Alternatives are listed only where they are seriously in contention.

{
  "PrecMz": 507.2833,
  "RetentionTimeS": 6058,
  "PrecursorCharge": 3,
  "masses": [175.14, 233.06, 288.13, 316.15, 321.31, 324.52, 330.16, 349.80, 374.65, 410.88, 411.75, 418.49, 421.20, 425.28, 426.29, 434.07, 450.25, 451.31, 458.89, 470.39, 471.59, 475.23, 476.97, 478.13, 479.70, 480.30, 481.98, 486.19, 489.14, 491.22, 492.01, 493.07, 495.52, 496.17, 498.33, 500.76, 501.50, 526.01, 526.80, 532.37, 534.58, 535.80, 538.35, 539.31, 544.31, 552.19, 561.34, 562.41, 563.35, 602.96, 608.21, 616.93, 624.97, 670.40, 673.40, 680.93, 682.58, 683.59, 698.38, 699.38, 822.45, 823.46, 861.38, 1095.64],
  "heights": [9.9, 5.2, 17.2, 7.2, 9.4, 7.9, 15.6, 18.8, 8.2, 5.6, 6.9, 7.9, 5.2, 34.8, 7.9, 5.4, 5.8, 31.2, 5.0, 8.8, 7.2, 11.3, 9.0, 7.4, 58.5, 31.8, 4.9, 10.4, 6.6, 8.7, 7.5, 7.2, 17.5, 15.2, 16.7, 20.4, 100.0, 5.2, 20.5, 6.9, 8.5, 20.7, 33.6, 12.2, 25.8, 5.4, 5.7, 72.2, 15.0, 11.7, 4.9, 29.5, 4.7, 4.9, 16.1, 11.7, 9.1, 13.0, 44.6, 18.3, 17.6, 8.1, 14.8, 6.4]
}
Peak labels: 175.14 -> y1 | 288.13 -> y2 | 425.28 -> y3 | 538.35 -> y4 | 698.38 -> y5 | 349.80 -> y5²⁺ | 861.38 -> y6 | 479.70 -> y7²⁺ | 475.23 -> b2 | 562.41 -> b3 | 330.16 -> b4²⁺ | 822.45 -> b5 | 411.75 -> b5²⁺ | 1095.64 -> b7 | 616.93 -> b8²⁺ | 673.40 -> b9²⁺ | 544.31 -> b3-H2O | 501.50 -> p-H2O³⁺ | 426.29 -> y3 13C | 539.31 -> y4 13C | 563.35 -> b3 13C | 699.38 -> y5 13C | 823.46 -> b5 13C
Top hit: [TMTpro]-IGSPYC[Carbamidomethyl]LHLR (very high, 99%)
Mods: a TMTpro tag on the N-terminus and carbamidomethylation on C6 | Elemental formula: C62[13C]7H111N17[15N]2O17S | Monoisotopic mass: 1518.8302 Da | Mass error: -1.4 ppm | Cleavages seen: 8 of 9 | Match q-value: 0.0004 | Species: Homo sapiens | Observed mass: 1518.828 Da | Order not shown by the fragments: I1-G2

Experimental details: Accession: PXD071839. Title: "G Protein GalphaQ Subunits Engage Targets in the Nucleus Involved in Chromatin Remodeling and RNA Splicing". Derived from Homo sapiens. Sample details: strain: HEK293A; material: cells; extract: streptavidin pulldown of biotinylated proteins; multiplexed conditions: Galphaq(Q209L)-TurboID, Galphaq(wild type)-TurboID, TurboID-CaaX control. Enzyme used for proteolysis: trypsin. Setup: Orbitrap Fusion, CID. MS2 resolution: low (0.5 m/z tolerance).